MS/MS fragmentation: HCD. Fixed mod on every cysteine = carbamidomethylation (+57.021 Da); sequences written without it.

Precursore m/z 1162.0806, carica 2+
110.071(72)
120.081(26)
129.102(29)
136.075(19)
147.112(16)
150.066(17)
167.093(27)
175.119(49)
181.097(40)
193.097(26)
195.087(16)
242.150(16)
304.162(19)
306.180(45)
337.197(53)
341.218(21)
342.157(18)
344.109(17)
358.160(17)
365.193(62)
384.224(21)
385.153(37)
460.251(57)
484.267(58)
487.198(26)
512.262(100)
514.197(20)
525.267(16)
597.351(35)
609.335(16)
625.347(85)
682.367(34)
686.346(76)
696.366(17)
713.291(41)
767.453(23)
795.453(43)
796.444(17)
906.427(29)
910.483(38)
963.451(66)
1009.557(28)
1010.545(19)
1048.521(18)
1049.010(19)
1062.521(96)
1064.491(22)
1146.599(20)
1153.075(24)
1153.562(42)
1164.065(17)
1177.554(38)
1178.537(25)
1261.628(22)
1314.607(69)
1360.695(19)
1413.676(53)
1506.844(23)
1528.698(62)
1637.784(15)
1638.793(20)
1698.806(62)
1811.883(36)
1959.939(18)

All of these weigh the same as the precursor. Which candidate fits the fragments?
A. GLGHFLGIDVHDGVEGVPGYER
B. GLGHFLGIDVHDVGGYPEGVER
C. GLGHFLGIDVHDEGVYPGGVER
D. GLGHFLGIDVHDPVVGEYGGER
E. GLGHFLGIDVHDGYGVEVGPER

Choice B, GLGHFLGIDVHDVGGYPEGVER.

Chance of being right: 0.99
Interpreted peaks: 175.12 [y1+], 304.16 [y2+], 460.25 [y4+], 686.35 [y6+], 906.43 [y8+], 963.45 [y9+], 1062.52 [y10+], 1177.55 [y11+], 1314.61 [y12+], 1413.68 [y13+], 1528.70 [y14+], 1698.81 [y16+], 1811.88 [y17+], 1048.52 [y19++], 365.19 [b4+], 512.26 [b5+], 625.35 [b6+], 682.37 [b7+], 795.45 [b8+], 910.48 [b9+], 1009.56 [b10+], 1146.60 [b11+], 1261.63 [b12+], 1360.70 [b13+], 1637.78 [b16+], 337.20 [a4+], 484.27 [a5+], 597.35 [a6+], 767.45 [a8+], 1153.08 [prec-H2O++], 1153.56 [prec-NH3++], 167.09 [internal GH-CO], 195.09 [internal GH], 342.16 [internal GHF], 110.07 [imm(H)], 120.08 [imm(F)], 136.08 [imm(Y)], 1638.79 [b16+ isotope]